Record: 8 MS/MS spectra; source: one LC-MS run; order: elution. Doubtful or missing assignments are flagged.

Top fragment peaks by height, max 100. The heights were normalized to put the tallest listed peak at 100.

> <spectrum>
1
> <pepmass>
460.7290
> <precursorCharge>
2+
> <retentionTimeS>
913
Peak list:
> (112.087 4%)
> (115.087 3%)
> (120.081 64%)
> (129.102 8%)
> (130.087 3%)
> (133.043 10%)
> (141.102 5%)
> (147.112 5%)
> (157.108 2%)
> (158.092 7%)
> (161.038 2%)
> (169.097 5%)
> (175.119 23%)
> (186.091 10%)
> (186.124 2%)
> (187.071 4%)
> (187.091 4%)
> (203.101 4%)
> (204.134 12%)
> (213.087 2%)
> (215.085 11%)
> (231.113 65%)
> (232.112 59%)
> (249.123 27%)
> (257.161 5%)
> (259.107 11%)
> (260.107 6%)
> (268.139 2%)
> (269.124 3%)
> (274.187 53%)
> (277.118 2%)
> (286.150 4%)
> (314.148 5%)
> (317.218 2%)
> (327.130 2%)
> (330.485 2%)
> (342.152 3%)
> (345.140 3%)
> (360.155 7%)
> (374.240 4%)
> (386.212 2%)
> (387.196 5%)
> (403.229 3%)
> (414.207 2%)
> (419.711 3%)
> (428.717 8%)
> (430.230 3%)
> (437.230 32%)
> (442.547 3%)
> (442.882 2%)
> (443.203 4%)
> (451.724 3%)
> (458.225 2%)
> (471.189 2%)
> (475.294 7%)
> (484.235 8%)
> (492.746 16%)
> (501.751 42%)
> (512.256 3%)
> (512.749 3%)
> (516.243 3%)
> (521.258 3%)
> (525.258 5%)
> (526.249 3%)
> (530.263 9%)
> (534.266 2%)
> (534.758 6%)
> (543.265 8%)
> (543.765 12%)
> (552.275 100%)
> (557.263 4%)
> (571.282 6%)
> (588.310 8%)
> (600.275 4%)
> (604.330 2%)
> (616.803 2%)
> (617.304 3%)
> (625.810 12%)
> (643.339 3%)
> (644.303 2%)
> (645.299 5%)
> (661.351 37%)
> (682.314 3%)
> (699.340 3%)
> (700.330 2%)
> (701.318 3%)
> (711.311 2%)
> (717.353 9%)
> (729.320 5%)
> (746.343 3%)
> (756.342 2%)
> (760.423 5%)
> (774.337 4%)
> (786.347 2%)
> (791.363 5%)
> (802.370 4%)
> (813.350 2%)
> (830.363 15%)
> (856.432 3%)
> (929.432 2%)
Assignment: C[+57.0215]VGETGLGK
P(correct): 75%
Close rivals: C[+57.0215]VGETGIGK (confidence 20%)
The I/L forms fit the peaks equally well.
Labelled peaks for the leading candidate: 129.10 = y1-H2O, 130.09 = y1-NH3, 133.04 = a1, 147.11 = y1, 186.12 = y2-H2O, 204.13 = y2, 232.11 = a2, 260.11 = b2, 317.22 = y3, 374.24 = y4, 451.72 = prec-H2O 2+, 604.33 = y6, 643.34 = y7-H2O, 661.35 = y7, 756.34 = b8-H2O, 760.42 = y8

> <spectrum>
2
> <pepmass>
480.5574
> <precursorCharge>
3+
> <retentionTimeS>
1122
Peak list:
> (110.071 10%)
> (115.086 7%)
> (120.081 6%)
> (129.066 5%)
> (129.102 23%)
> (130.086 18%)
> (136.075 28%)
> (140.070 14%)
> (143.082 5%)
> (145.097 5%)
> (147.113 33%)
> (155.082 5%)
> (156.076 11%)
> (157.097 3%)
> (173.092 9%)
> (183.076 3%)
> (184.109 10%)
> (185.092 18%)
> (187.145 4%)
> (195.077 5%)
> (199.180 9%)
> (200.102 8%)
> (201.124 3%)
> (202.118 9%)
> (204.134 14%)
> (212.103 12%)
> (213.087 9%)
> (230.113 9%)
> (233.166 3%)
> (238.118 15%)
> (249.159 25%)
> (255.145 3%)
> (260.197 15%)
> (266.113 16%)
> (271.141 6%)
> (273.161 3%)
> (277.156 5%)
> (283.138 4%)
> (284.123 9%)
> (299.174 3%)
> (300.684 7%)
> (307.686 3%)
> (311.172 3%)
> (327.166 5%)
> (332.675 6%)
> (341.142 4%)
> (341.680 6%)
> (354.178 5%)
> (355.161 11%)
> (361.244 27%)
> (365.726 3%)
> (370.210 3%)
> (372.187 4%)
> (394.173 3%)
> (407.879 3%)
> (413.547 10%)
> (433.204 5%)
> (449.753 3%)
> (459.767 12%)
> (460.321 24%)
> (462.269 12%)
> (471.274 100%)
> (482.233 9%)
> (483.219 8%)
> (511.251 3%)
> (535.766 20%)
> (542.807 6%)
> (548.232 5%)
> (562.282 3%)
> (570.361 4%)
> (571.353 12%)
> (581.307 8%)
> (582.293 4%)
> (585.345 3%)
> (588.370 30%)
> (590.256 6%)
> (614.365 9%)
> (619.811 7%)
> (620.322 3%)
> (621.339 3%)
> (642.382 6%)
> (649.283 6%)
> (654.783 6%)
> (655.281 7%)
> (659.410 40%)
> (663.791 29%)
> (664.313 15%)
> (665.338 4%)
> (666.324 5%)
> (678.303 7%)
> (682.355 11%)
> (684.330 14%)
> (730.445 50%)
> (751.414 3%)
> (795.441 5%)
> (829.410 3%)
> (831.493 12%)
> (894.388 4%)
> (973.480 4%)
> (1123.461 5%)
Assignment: IFRQMDTN[+0.9840]NDGK
P(correct): 85%
Close rivals: none in contention
PTMs: deamidation on N8
Matched intensity: 16%
Residues whose order the peaks leave open: R3-Q4, M5-D6, N9-D10
Labelled peaks: 120.08 = immonium F, 129.10 = y1-H2O, 130.09 = y1-NH3, 147.11 = y1, 204.13 = y2, 233.17 = a2, 273.16 = b4 2+, 433.20 = y4, 548.23 = y5, 590.26 = y10 2+, 649.28 = y6, 654.78 = y11-H2O 2+, 655.28 = y11-NH3 2+, 663.79 = y11 2+

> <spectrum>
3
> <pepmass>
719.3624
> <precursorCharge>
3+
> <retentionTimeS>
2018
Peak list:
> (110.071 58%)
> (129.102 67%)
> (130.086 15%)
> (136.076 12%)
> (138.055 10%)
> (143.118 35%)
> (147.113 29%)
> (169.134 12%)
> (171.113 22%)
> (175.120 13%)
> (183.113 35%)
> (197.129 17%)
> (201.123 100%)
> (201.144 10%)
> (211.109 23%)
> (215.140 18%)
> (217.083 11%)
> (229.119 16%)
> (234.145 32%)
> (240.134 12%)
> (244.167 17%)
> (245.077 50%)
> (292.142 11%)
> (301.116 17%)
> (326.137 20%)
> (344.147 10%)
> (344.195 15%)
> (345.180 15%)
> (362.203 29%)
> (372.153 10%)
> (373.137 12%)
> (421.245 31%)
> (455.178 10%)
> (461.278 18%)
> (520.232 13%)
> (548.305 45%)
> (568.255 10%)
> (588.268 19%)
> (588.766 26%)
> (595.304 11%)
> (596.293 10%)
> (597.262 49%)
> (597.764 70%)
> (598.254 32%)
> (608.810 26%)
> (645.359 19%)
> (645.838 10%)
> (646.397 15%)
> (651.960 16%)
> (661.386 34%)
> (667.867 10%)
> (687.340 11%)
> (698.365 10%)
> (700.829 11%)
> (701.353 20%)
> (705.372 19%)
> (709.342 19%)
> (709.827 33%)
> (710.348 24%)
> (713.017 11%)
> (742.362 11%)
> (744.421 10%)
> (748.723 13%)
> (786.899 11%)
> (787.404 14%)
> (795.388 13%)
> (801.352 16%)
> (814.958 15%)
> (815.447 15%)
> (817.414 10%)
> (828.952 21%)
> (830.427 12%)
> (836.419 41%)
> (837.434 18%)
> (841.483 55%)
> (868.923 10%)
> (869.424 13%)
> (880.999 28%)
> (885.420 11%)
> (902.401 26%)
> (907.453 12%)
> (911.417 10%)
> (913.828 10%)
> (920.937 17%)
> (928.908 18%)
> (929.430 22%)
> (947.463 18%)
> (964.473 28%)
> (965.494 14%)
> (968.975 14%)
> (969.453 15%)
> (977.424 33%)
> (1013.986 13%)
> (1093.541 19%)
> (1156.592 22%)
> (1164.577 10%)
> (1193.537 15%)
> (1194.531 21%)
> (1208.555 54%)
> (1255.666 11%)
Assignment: VADGQISTEVS[+27.9949]EAPVASDKPK
P(correct): 35%
Close rivals: none in contention
Labelled peaks: 129.10 = y1-H2O, 130.09 = y1-NH3, 143.12 = a2, 147.11 = y1, 171.11 = b2, 244.17 = y2, 421.25 = y8 2+, 645.36 = y6, 744.42 = y7, 786.90 = y15 2+, 787.40 = y15 2+ isotope, 841.48 = y8, 907.45 = y17 2+, 1156.59 = y11, 1255.67 = y12

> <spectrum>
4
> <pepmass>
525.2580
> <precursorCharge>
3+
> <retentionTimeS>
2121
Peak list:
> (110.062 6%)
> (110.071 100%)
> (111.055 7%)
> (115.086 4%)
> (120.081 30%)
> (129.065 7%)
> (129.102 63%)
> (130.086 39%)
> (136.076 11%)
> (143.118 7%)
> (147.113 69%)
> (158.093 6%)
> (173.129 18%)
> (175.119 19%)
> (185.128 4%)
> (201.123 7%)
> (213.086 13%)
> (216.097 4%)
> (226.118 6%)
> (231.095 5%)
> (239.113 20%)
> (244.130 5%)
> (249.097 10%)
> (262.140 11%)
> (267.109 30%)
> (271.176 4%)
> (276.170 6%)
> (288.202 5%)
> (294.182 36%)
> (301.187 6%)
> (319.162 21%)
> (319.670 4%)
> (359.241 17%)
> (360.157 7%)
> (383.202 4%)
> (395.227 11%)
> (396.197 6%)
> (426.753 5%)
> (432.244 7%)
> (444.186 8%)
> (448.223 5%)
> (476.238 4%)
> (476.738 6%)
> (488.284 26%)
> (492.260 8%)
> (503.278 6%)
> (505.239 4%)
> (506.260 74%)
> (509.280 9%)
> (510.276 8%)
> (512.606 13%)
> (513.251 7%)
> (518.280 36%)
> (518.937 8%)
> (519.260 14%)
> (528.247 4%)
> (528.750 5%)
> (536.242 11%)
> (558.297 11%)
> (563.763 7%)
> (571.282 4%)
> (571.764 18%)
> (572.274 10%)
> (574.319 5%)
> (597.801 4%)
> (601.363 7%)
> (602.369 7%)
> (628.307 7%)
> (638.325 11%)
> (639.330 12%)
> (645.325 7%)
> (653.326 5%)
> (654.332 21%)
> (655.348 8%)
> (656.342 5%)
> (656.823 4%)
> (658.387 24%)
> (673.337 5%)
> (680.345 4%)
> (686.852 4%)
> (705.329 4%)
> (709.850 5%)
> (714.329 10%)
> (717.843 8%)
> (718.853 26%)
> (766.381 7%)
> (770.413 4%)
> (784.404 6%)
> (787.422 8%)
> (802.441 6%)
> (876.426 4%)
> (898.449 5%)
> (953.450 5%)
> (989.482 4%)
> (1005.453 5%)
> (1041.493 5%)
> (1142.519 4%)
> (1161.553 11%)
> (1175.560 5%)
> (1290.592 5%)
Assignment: unassigned

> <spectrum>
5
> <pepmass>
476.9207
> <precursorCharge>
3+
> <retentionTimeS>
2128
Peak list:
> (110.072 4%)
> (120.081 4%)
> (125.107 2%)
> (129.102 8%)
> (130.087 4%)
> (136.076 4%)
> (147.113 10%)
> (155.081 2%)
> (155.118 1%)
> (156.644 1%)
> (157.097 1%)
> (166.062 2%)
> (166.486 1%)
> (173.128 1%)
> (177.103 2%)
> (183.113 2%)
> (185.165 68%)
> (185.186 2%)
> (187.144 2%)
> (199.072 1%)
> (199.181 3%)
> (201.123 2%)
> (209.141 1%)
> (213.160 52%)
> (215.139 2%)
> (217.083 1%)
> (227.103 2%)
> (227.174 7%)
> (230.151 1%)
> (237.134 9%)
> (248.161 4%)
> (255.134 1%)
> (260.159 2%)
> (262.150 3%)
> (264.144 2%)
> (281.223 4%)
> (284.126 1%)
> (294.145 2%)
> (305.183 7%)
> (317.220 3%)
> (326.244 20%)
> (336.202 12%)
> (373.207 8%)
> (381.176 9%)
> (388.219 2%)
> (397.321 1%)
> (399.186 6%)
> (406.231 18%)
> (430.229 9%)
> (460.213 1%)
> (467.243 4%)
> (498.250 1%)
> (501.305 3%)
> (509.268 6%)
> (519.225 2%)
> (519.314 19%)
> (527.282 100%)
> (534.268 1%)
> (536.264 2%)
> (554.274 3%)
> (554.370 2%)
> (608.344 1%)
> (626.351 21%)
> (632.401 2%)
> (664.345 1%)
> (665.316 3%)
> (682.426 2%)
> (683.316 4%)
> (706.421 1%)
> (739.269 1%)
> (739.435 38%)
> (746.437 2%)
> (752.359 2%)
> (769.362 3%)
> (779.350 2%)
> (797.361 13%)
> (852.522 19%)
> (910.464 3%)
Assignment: VHVMSENILTGTK
P(correct): 99%
Close rivals: none in contention
PTMs: none
Matched intensity: 27%
Protein's organism: Mus musculus
Residues whose order the peaks leave open: V1-H2
Labelled peaks: 110.07 = immonium H, 129.10 = y1-H2O, 130.09 = y1-NH3, 147.11 = y1, 209.14 = a2, 230.15 = y2-H2O, 237.13 = b2, 248.16 = y2, 260.16 = y5 2+, 305.18 = y3, 336.20 = b3, 373.21 = int LTGT, 388.22 = y4-H2O, 399.19 = b7 2+, 406.23 = y4, 467.24 = b4, 501.31 = y5-H2O, 519.31 = y5, 536.26 = b5-H2O, 554.27 = b5, 632.40 = y6, 665.32 = b6-H2O, 683.32 = b6, 746.44 = y7, 769.36 = a7, 779.35 = b7-H2O, 797.36 = b7

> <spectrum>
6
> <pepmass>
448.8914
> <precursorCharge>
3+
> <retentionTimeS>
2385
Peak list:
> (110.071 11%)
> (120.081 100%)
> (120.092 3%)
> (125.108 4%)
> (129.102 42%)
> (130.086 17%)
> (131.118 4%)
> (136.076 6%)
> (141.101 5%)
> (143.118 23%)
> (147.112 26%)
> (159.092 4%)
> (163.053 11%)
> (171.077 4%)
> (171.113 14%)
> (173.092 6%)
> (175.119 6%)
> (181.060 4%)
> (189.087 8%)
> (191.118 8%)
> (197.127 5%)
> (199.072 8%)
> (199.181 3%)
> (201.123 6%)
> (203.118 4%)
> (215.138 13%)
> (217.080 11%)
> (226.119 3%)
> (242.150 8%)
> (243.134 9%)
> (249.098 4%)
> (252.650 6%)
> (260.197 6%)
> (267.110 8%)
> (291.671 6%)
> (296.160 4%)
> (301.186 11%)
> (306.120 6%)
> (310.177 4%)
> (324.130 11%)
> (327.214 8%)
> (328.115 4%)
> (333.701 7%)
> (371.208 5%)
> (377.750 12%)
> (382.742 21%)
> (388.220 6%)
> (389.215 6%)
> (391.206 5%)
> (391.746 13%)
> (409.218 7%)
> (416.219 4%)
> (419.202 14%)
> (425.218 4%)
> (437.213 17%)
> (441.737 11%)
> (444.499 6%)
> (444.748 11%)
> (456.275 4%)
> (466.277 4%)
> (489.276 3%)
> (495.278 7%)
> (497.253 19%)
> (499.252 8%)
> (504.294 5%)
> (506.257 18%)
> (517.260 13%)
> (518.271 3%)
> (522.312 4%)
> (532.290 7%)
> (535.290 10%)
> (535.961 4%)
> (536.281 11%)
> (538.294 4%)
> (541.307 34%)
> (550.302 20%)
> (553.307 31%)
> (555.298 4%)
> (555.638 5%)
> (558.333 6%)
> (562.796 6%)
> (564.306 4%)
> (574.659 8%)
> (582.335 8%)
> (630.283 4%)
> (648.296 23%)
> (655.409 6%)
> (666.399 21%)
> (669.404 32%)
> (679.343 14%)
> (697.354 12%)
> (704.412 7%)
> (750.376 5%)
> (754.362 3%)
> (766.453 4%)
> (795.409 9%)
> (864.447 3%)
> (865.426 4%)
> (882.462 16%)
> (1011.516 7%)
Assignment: EHGLIFMET[-18.0106]SAK
P(correct): 55%
Close rivals: EHGLIFMETS[-18.0106]AK (confidence 30%); EHGLIFME[-18.0106]TSAK (confidence 5%)
The site of the modification is ambiguous.
Labelled peaks for the leading candidate: 110.07 = immonium H, 120.08 = immonium F, 129.10 = y1-H2O, 130.09 = y1-NH3, 147.11 = y1, 201.12 = y2-NH3, 249.10 = b2-H2O, 267.11 = b2, 306.12 = b3-H2O, 324.13 = b3, 388.22 = y4, 409.22 = a4, 419.20 = b4-H2O, 437.21 = b4, 499.25 = y5-H2O, 517.26 = y5, 532.29 = b5-H2O, 550.30 = b5, 630.28 = y6-H2O, 648.30 = y6, 679.34 = b6-H2O, 697.35 = b6

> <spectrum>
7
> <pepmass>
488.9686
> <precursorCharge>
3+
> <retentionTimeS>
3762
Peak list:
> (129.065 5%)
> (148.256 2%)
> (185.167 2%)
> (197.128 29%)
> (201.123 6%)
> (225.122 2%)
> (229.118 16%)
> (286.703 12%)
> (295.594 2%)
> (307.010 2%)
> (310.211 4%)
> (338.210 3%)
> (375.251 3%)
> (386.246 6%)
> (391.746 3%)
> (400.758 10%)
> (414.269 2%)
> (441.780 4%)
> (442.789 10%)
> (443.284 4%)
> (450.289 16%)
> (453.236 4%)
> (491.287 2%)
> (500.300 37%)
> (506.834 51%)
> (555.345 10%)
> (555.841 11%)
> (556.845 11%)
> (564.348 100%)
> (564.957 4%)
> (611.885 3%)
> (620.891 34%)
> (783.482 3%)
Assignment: [-18.0106]-EIIDLVLDRIRK
P(correct): 75%
Close rivals: none in contention
Labelled peaks: 197.13 = a2, 201.12 = int ID-CO, 225.12 = b2, 229.12 = int ID, 286.70 = y4 2+, 310.21 = a3, 338.21 = b3, 400.76 = y6 2+, 441.78 = y7-NH3 2+, 450.29 = y7 2+, 453.24 = b4, 506.83 = y8 2+, 555.35 = y9-H2O 2+, 555.84 = y9-NH3 2+, 564.35 = y9 2+, 611.89 = y10-H2O 2+, 620.89 = y10 2+, 783.48 = y6-NH3

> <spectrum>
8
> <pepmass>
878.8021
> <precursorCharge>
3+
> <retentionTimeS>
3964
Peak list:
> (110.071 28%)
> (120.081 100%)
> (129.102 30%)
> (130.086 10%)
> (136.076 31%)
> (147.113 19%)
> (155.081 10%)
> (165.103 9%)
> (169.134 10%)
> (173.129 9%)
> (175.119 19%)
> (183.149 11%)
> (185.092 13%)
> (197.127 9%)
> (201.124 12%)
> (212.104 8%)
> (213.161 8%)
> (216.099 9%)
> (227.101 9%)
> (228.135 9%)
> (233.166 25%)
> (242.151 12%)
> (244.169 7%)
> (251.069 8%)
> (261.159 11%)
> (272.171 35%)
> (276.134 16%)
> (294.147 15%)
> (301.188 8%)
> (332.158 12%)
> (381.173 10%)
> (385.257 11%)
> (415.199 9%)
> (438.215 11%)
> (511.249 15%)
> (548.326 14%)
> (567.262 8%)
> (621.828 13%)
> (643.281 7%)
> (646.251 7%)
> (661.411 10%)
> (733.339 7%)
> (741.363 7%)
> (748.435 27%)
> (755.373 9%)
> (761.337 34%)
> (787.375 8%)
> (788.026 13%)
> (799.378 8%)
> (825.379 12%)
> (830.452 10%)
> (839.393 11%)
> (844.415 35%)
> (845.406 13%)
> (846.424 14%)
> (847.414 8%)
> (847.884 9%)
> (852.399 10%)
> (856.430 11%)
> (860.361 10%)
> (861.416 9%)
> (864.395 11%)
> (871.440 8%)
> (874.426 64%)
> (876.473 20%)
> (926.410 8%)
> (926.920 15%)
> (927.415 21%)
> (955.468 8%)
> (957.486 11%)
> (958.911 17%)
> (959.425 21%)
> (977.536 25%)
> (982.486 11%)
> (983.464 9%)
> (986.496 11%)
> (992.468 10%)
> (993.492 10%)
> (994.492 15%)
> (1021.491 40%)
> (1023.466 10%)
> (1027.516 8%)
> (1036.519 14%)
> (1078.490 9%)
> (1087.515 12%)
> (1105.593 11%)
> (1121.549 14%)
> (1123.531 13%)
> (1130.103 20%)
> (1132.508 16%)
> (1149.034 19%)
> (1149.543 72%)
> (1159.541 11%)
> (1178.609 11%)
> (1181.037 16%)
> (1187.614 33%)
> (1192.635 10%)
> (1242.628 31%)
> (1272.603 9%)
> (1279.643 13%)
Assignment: IFDGIQRPLSDISSQTQSIYIPR
P(correct): 99%
Close rivals: none in contention
PTMs: none
Matched intensity: 30%
Residues whose order the peaks leave open: I1-F2, G4-R7, P8-D11, T16-Q17
Labelled peaks: 120.08 = immonium F, 136.08 = immonium Y, 175.12 = y1, 233.17 = a2, 261.16 = b2, 272.17 = y2, 385.26 = y3, 415.20 = b4-H2O, 548.33 = y4, 621.83 = b11 2+, 661.41 = y5, 748.44 = y6, 830.45 = b7, 871.44 = b16-NH3 2+, 977.54 = y8, 1105.59 = y9, 1130.10 = y20 2+, 1178.61 = y21-H2O 2+, 1187.61 = y21 2+, 1192.64 = y10, 1242.63 = b11, 1279.64 = y11

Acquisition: Species in the dataset: Homo sapiens and Mus musculus. For digestion, trypsin was used. Tandem mass spectra were obtained by HCD.